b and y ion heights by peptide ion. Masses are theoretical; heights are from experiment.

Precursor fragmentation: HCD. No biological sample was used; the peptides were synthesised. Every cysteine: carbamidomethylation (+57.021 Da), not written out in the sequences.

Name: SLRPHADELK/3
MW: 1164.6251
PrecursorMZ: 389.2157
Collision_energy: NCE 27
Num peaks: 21
147.113 24 y1
201.123 3 b2
260.197 28 y2
288.155 2 y5++
296.172 32 b5++
331.690 9 b6++
356.685 2 y6++
357.224 13 b3
405.211 5 y7++
453.725 100 b8++
483.262 22 y8++
504.266 12 y4
510.267 16 b9++
539.804 14 y9++
575.304 30 y5
591.336 16 b5
662.373 4 b6
712.362 3 y6
777.400 6 b7
809.415 3 y7
906.443 16 b8

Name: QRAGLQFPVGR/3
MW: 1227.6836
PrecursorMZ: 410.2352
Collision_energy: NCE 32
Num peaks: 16
175.119 9 y1
214.634 21 y4++
232.140 9 y2
263.658 3 b5++
285.167 2 b2
288.169 1 y5++
327.688 2 b6++
331.209 16 y3
401.222 1 b7++
413.226 14 b4
428.262 100 y4
526.310 36 b5
575.330 24 y5
654.368 43 b6
703.389 2 y6
801.437 3 b7

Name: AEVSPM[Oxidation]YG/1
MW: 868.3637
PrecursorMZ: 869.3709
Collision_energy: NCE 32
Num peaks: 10
201.087 9 b2
239.103 4 y2
300.155 6 b3
386.138 17 y3
387.187 5 b4
483.191 100 y4
484.240 3 b5
570.223 14 y5
631.276 3 b6
794.339 1 b7

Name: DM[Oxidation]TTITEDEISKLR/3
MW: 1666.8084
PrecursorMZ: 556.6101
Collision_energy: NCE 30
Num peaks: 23
175.119 7 y1
252.169 5 y4++
263.070 47 b2
288.203 8 y2
308.711 7 y5++
364.117 10 b3
373.232 8 y6++
416.298 9 y3
430.745 13 y7++
465.165 2 b4
495.267 14 y8++
503.330 58 y4
545.791 100 y9++
602.333 67 y10++
616.414 22 y5
652.856 67 y11++
703.380 91 y12++
745.457 13 y6
860.484 30 y7
989.526 22 y8
1090.574 53 y9
1203.658 9 y10
1304.706 2 y11

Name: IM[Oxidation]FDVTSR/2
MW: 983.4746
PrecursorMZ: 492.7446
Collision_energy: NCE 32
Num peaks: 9
175.119 5 y1
261.127 16 b2
262.151 3 y2
363.199 12 y3
436.203 4 y7++
462.267 35 y4
577.294 31 y5
724.362 100 y6
871.398 15 y7

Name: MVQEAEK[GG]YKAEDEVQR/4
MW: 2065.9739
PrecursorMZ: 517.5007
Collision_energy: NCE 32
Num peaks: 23
175.119 22 y1
201.627 5 y3++
231.116 35 b2
303.178 80 y2
359.175 19 b3
402.246 61 y3
487.749 20 y8++
527.262 12 y12+++
531.289 47 y4
559.254 7 b5
569.280 58 y9++
645.985 7 y15+++
646.315 50 y5
688.297 6 b6
690.349 41 y10++
754.871 24 y11++
775.358 34 y6
790.389 68 y12++
846.395 100 y7
854.910 67 y13++
918.940 8 y14++
974.490 19 y8
1137.553 15 y9

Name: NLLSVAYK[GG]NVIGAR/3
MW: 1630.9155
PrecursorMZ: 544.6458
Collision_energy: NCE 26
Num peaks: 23
175.119 7 y1
228.134 42 b2
246.156 3 y2
303.178 35 y3
341.218 26 b3
416.262 47 y4
428.250 4 b4
436.259 7 y7++
515.330 12 y5
517.791 24 y8++
553.309 38 y9++
598.356 4 b6
602.844 21 y10++
608.838 3 b10++
629.373 32 y6
646.359 63 y11++
693.891 7 b12++
702.902 100 y12++
761.419 3 b7
871.511 15 y7
1034.574 14 y8
1105.611 13 y9
1117.600 4 b9

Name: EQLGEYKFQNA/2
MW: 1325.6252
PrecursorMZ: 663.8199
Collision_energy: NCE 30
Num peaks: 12
204.098 28 y2
258.108 100 b2
332.156 4 y3
371.193 11 b3
479.225 12 y4
607.320 28 y5
770.383 33 y6
899.426 12 y7
956.447 49 y8
995.483 6 b8
1069.531 33 y9
1123.542 8 b9

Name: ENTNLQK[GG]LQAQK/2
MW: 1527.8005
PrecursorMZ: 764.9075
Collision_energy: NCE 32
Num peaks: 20
147.113 43 y1
244.093 39 b2
275.171 34 y2
345.140 18 b3
346.208 88 y3
459.183 16 b4
474.267 67 y4
479.277 3 y7++
535.819 10 y8++
572.267 21 b5
587.351 98 y5
592.841 4 y9++
643.365 8 y10++
829.489 100 y6
942.464 7 b7
957.548 82 y7
1055.548 4 b8
1070.632 66 y8
1184.675 38 y9
1285.722 19 y10

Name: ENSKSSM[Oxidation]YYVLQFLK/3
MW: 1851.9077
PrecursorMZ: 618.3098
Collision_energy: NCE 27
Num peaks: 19
147.113 11 y1
260.197 6 y2
324.708 2 y5++
374.242 4 y6++
407.265 13 y3
455.773 3 y7++
459.220 3 b4
472.195 2 b8++
535.324 17 y4
537.305 3 y8++
553.727 7 b9++
648.408 71 y5
747.476 100 y6
780.319 7 b7
862.440 2 y14++
910.540 47 y7
943.383 15 b8
1073.603 24 y8
1106.446 5 b9